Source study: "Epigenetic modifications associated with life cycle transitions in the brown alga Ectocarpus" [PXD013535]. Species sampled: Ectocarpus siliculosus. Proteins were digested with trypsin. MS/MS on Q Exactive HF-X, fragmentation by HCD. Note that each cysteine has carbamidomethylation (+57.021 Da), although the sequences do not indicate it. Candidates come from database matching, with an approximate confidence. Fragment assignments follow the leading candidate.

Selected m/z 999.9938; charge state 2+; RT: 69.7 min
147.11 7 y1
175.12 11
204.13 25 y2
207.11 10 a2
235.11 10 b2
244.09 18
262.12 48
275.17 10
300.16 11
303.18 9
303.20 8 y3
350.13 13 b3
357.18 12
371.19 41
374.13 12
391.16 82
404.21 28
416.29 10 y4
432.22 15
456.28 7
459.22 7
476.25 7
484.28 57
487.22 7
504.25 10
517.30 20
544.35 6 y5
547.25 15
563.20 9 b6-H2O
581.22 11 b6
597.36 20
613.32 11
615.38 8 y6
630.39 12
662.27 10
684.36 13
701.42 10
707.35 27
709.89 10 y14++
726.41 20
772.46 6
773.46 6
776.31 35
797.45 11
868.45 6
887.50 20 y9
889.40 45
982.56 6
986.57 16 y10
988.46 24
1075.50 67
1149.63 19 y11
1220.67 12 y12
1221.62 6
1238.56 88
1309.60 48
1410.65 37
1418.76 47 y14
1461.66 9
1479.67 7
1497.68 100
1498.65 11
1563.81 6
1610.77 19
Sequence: YAN[Deamidated]SGSPTAYVNSAAQLVGK, probability 98%
Formula: C87H135N23O31 | Intensity explained: 18% | Backbone bonds with an ion: 13 of 19 | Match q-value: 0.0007 | Organism: Ectocarpus siliculosus